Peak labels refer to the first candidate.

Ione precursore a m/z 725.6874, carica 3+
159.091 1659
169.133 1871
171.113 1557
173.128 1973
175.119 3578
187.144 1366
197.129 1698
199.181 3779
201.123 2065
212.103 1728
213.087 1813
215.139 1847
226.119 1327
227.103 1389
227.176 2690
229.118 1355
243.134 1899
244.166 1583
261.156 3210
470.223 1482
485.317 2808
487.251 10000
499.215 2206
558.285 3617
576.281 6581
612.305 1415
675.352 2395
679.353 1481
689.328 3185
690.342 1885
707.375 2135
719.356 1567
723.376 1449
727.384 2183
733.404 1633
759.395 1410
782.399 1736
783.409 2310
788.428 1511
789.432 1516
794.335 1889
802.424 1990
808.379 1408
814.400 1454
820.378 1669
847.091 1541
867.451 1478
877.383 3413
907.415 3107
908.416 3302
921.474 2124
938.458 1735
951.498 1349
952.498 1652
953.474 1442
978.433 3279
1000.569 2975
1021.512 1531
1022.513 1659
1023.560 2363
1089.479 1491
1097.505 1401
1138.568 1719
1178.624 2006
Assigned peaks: {"y2": 261.16, "y4": 487.25, "y5": 558.29, "y6": 689.33, "y7": 820.38, "y8": 877.38, "y9": 978.43, "y4-NH3": 470.22, "y10-NH3": 1089.48, "b10-H2O": 938.46, "int. PGTQD": 499.22}
Leading candidate: SSPGTQDLLGIQTGMMAPENK [90%]
PTMs: none; Precursor error: +2.6 ppm; Bonds covered: 7 of 20; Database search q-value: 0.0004; Protein match: Centrosomal protein of 170 kDa (CEP170, Q5SW79); Position in protein: 312-332; Precursor neutral mass: 2174.040 Da; Order not shown by the fragments: S1-Q12, P18-E19, N20-K21

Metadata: Species in the dataset: Homo sapiens and Mus musculus. Experimental condition: strain: hiPSC-derived induced neurons; material: induced neurons; time: 3 weeks; extract: postsynaptic density fraction. Proteolysis: trypsin. For these measurements the instrument was Q Exactive and fragmentation was done by HCD.